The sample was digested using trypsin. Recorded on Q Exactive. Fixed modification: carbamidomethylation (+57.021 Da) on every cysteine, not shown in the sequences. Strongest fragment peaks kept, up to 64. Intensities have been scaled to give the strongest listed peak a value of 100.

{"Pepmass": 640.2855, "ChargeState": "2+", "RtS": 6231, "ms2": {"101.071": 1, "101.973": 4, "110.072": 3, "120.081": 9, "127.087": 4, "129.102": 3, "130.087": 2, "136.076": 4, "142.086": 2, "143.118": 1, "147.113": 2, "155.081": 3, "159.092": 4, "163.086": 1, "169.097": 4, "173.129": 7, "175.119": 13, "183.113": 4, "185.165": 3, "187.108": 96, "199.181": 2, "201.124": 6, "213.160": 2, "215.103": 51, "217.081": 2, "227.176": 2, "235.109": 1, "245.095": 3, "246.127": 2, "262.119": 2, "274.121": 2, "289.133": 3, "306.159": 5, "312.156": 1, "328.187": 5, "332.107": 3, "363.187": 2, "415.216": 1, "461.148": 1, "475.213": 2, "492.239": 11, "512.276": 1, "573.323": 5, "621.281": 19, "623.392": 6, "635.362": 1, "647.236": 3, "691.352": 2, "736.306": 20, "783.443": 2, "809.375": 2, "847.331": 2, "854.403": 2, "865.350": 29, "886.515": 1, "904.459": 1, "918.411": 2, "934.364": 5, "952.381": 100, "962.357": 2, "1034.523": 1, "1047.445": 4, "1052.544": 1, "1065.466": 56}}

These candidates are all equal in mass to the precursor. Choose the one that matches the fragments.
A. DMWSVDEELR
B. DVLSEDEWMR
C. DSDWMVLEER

Pick B, DVLSEDEWMR. Compare the matched b and y ions: 1 for A, 11 for B and 1 for C.

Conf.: 99%
Marked peaks: 159.092 is immonium W, 173.129 is internal LS-CO, 175.119 is y1, 183.113 is internal LS-H2O, 185.165 is internal VL-CO, 187.108 is a2, 201.124 is internal LS, 213.160 is internal VL, 215.103 is b2, 217.081 is internal SE, 289.133 is y2-NH3, 306.159 is y2, 328.187 is b3, 332.107 is internal SED, 415.216 is b4, 461.148 is internal SEDE, 475.213 is y3-NH3, 492.239 is y3, 621.281 is y4, 736.306 is y5, 865.350 is y6, 934.364 is y7-H2O, 952.381 is y7, 1065.466 is y8